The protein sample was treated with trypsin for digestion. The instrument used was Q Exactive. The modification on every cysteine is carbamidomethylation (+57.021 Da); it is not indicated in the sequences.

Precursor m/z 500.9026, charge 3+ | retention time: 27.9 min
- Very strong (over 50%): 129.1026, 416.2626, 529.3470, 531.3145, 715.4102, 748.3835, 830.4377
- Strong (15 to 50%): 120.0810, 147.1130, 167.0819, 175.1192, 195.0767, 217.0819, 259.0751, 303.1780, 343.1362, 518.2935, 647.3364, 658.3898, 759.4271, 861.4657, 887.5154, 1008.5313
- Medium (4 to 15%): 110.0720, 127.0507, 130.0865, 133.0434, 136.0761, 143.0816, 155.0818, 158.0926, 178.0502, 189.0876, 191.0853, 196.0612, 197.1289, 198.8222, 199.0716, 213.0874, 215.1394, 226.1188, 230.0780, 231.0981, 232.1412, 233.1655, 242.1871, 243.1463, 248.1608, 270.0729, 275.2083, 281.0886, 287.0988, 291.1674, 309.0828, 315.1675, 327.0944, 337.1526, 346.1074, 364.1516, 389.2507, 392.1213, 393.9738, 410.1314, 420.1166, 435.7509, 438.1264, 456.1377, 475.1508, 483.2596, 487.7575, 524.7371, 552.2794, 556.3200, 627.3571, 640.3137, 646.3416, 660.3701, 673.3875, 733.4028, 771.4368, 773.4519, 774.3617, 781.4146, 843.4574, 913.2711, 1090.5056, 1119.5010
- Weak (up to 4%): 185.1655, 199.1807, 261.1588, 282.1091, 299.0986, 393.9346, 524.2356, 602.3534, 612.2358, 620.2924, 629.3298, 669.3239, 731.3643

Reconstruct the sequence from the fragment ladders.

For the precursor at m/z 500.9026 in charge state 3+, the neutral mass is 1499.686 Da.

With water plus a proton (19.018) as the starting point, the y ladder from the C-terminus reads:
y1 147.1130: +128.0952 = K
y2 275.2083: +128.0953 = K
y3 389.2507: +114.0424 = N
y4 518.2935: +129.0428 = E
y5 647.3364: +129.0429 = E
y6 748.3835: +101.0471 = T
y7 861.4657: +113.0822 = L/I
y8 1008.5313: +147.0656 = F
Interval from the last y ion to the full peptide (MH+): 492.16 = an unassigned stretch

Reading, N- to C-terminus: (492.16 Da)FLTEENKK (unresolved stretches are given as masses). L = Leu or Ile.

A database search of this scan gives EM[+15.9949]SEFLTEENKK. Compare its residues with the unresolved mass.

- EM[+15.9949]SE: calculated 492.153, observed 492.16
Peptide mass: 1499.681 Da (calculated).

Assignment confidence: 99%
Fragment matches:
120.0810	immonium F
129.1026	y1-H2O
130.0865	y1-NH3
147.1130	y1
213.0874	b2-CH4SO
259.0751	b2-H2O
275.2083	y2
315.1675	y5-H2O(2+)
346.1074	b3-H2O
364.1516	internal SEF
389.2507	y3
475.1508	b4-H2O
518.2935	y4
629.3298	y5-H2O
647.3364	y5
731.3643	y6-NH3
748.3835	y6
843.4574	y7-H2O
861.4657	y7
1008.5313	y8
Apparently also in the isolation window: GNDGEIIAGR (2+), giving y1 175.1192, y2 232.1412, b3 287.0988, y3 303.1780, y4 416.2626, y5 529.3470, y6 658.3898, y7 715.4102, y8 830.4377